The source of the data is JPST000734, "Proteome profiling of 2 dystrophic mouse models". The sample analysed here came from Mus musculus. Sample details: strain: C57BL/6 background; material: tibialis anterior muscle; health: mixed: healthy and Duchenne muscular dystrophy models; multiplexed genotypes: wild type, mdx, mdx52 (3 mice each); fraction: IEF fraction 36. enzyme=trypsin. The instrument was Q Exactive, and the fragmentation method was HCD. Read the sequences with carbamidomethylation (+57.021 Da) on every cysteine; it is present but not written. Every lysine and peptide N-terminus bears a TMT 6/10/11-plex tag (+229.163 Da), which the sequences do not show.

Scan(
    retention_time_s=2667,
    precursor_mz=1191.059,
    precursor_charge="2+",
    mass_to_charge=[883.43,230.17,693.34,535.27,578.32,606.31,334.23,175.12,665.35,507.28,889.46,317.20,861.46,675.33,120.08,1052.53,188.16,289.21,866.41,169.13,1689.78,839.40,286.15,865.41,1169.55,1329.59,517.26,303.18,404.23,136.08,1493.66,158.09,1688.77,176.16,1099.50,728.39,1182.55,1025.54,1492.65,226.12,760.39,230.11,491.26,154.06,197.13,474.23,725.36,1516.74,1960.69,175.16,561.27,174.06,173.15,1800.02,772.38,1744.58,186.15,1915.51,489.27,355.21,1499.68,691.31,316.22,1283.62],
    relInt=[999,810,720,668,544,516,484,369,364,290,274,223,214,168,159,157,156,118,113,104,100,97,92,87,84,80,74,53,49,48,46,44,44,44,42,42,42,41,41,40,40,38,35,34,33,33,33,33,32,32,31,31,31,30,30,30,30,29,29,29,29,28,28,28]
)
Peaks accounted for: 175.12 is y1, 303.18 is y2, 404.23 is y3, 491.26 is y4, 725.36 is y6, 883.43 is y8, 1099.50 is y10, 1329.59 is y12, 1492.65 is y13, 1688.77 is y15, 317.20 is b1, 535.27 is b2, 606.31 is b3, 693.34 is b4, 889.46 is b6, 1052.53 is b7, 158.09 is y1-NH3, 286.15 is y2-NH3, 474.23 is y4-NH3, 561.27 is y5-NH3, 865.41 is y8-H2O, 517.26 is b2-H2O, 675.33 is b4-H2O, 772.38 is b5-H2O, 289.21 is a1, 507.28 is a2, 578.32 is a3, 665.35 is a4, 861.46 is a6, 1182.55 is precursor-NH3²⁺, 169.13 is internal PV-CO, 197.13 is internal PV, 230.11 is internal TQ, 120.08 is immonium F, 136.08 is immonium Y, 230.17 is tag ion, 1493.66 is y13 M+1
Peptide: SW[Dioxidation]ASPVYTETDGTFSSTQR [probable, 90%]
Modifications: dioxidation on W2
Cleavages seen: 13 of 18
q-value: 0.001
Organism: Mus musculus
Precursor neutral mass: 2380.103 Da
Order not fixed by the main ion series: P5-V6, T8-E9, T10-D11, G12-T13, F14-S15